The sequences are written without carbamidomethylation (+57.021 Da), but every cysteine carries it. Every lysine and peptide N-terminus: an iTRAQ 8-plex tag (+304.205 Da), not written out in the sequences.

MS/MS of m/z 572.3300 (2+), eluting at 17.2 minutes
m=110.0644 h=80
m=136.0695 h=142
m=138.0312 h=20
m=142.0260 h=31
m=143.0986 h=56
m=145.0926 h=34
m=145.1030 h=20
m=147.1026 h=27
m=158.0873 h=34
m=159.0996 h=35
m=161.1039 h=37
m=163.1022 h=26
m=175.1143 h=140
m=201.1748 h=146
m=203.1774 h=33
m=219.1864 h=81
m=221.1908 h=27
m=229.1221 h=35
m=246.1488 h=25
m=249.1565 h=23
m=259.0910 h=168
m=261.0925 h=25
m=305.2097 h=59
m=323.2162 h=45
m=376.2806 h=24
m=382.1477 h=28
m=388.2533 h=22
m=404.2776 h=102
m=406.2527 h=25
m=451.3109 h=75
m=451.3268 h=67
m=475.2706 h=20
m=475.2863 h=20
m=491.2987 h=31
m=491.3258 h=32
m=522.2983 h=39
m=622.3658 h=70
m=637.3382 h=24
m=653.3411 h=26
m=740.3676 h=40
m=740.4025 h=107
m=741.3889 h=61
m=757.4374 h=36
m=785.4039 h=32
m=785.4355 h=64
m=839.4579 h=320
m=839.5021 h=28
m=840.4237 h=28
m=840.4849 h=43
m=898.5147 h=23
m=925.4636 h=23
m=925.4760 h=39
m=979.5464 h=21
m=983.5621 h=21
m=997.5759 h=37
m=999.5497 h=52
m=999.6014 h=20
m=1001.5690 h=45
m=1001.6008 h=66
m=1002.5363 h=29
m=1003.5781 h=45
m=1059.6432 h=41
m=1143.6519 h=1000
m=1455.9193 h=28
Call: VSMYIAR
ID confidence: 0.90
Also possible: none found
Modified residues: only the fixed ones | Monoisotopic mass: 1142.6425 Da | Error: +2.6 ppm | Matched intensity: 12% | Backbone bonds with an ion: 6 of 6 | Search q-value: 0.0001
Explained peaks: y1 (175.1143), tag ion (305.2097), a1 (376.2806), b1 (404.2776), y4 (522.2983), y5 (653.3411), y6 (740.3676), b4 (785.4039), b5 (898.5147)

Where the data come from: Organism of origin: Arachis hypogaea. Recorded for this sample: run type: fraction series; material: shell; extract: high-pH reversed-phase peptide fraction; itraq channels: mixed treatment conditions. For digestion, trypsin was used. Instrument of acquisition: TripleTOF 5600.